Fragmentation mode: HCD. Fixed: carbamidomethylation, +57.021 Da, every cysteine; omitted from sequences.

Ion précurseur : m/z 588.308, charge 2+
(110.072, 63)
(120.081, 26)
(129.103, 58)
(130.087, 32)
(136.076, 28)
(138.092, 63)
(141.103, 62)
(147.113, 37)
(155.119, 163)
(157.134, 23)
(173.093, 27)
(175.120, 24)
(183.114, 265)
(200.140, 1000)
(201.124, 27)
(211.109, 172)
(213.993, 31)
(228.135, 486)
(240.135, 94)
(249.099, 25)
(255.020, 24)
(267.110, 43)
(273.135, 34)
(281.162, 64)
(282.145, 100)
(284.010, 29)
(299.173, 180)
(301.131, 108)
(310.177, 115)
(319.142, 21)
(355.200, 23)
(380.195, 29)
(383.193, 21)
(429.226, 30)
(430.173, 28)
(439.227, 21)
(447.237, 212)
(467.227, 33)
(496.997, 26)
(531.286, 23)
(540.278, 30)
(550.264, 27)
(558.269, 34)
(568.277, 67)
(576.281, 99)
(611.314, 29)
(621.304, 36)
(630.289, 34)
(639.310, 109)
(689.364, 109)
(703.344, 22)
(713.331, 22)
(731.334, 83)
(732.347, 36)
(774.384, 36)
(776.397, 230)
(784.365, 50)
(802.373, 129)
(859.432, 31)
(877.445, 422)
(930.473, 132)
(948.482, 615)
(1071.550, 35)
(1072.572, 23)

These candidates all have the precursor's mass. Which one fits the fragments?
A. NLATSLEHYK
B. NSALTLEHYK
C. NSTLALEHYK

Candidate A.

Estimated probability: 99%
Interpreted peaks: 147.113 y1, 310.177 y2, 447.237 y3, 576.281 y4, 689.364 y5, 776.397 y6, 877.445 y7, 439.227 y7++, 948.482 y8, 531.286 y9++, 228.135 b2, 299.173 b3, 129.103 y1-H2O, 130.087 y1-NH3, 429.226 y3-H2O, 558.269 y4-H2O, 859.432 y7-H2O, 930.473 y8-H2O, 211.109 b2-NH3, 281.162 b3-H2O, 282.145 b3-NH3, 383.193 b4-NH3, 200.140 a2, 173.093 internal AT, 183.114 internal SL-H2O, 201.124 internal SL, 249.099 internal EH-H2O, 267.110 internal EH, 273.135 internal HY-CO, 301.131 internal HY, 380.195 internal LEH, 430.173 internal EHY, 467.227 internal SLEH, 110.072 imm. H, 136.076 imm. Y